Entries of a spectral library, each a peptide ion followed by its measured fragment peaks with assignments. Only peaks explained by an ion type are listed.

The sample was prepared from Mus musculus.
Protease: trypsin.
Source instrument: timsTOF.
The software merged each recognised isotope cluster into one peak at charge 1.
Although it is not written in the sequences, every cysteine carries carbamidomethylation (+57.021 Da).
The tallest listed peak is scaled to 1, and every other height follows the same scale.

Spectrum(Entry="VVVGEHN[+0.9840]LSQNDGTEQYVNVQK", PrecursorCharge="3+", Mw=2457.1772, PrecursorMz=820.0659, peaks={1263.591: (0.176, "y11-NH3"), 1064.536: (0.209, "b10"), 1007.522: (0.214, "y8"), 990.504: (0.196, "y8-NH3"), 989.500: (0.149, "y8-H2O"), 979.430: (0.239, "y17-NH3(2+)"), 936.475: (0.217, "b9"), 878.480: (0.250, "y7"), 861.448: (0.227, "y7-NH3"), 849.450: (0.259, "b8"), 750.414: (0.625, "y6"), 736.357: (0.166, "b7"), 587.353: (0.521, "y5"), 488.281: (0.712, "y4"), 374.239: (0.164, "y3"), 275.171: (0.238, "y2"), 258.145: (0.345, "y2-NH3"), 257.160: (0.135, "y2-H2O"), 199.144: (0.663, "b2"), 171.149: (1.000, "a2")})
Conf.: fairly confident

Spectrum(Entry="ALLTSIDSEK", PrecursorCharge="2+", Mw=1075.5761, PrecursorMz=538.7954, peaks={892.461: (0.290, "y8"), 874.442: (0.027, "y8-H2O"), 779.376: (0.375, "y7"), 761.363: (0.013, "y7-H2O"), 678.330: (0.211, "y6"), 591.297: (0.049, "y5"), 478.214: (0.095, "y4"), 437.728: (0.012, "y8-H2O(2+)"), 363.188: (0.123, "y3"), 316.149: (0.016, "int(SID)"), 298.211: (0.017, "b3"), 276.156: (0.012, "y2"), 258.144: (0.095, "y2-H2O"), 229.117: (0.063, "int(ID)"), 227.175: (0.016, "int(LL)"), 215.139: (0.075, "int(LT)"), 201.123: (0.059, "int(SI)"), 199.180: (0.045, "int(LL-CO)"), 197.128: (0.016, "int(LT-H2O)"), 187.143: (0.067, "int(LT-CO)"), 185.128: (0.447, "b2"), 173.128: (0.012, "int(SI-CO)"), 157.133: (0.697, "a2"), 147.112: (0.064, "y1"), 130.086: (0.031, "y1-NH3"), 129.102: (0.376, "y1-H2O"), 102.055: (0.042, "E immonium"), 86.097: (1.000, "L/I immonium"), 84.081: (0.137, "K-NH3 immonium"), 84.045: (0.041, "E-H2O immonium")})
Conf.: confident

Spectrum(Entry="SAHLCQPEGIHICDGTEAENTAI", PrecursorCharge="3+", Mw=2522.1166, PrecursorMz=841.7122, peaks={2321.008: (0.146, "b21"), 2303.980: (0.195, "b21-NH3"), 2105.908: (0.774, "b19"), 1976.863: (0.647, "b18"), 1905.817: (1.000, "b17"), 1888.807: (0.152, "b17-NH3"), 1776.778: (0.257, "b16"), 1758.776: (0.413, "b16-H2O"), 1230.573: (0.254, "b11"), 1110.485: (0.171, "b20(2+)"), 1093.510: (0.182, "b10"), 979.937: (0.088, "b18-H2O(2+)"), 944.421: (0.095, "b17-H2O(2+)"), 838.374: (0.130, "b15(2+)"), 809.858: (0.174, "b14(2+)"), 697.308: (0.307, "b6"), 569.251: (0.126, "b5"), 409.219: (0.231, "b4"), 296.135: (0.492, "b3"), 288.120: (0.139, "int(GTE)"), 278.124: (0.100, "b3-H2O"), 270.108: (0.086, "int(GTE-H2O)"), 244.093: (0.164, "int(EN)"), 227.102: (0.089, "int(PE)"), 226.082: (0.147, "int(EN-H2O)"), 216.098: (0.270, "int(NT)"), 203.139: (0.153, "y2"), 201.087: (0.123, "int(EA)"), 199.108: (0.088, "int(PE-CO)"), 198.088: (0.352, "int(NT-H2O)"), 185.129: (0.092, "y2-H2O"), 173.092: (0.172, "int(TA)")})
Conf.: confident